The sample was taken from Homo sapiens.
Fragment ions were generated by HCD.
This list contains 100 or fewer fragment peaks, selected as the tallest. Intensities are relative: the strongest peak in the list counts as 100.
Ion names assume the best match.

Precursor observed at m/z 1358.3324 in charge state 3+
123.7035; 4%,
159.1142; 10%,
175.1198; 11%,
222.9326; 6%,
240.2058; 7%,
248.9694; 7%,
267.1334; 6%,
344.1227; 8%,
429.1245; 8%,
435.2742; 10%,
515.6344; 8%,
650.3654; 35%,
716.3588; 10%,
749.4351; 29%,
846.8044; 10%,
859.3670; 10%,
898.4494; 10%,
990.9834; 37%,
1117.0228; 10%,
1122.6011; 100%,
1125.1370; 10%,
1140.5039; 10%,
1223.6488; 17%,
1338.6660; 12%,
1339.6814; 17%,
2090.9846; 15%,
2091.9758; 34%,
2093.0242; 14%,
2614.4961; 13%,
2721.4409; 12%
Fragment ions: [(175.1198, "y(1) +R"), (435.2742, "y(3) +FL"), (650.3654, "y(5) +SQ"), (749.4351, "y(6) +V"), (1122.6011, "y(9) +PFE"), (1223.6488, "y(10) +T"), (1338.6660, "y(11) +D"), (990.9834, "y(18)^2+"), (2093.0242, "b(18)"), (344.1227, "internal GNGD")]
Proposed peptide: (ac)-YLLGVADLTGELMRMC(cam)INSVGNGDIDTPFEVSQFLR (confidence 0.60)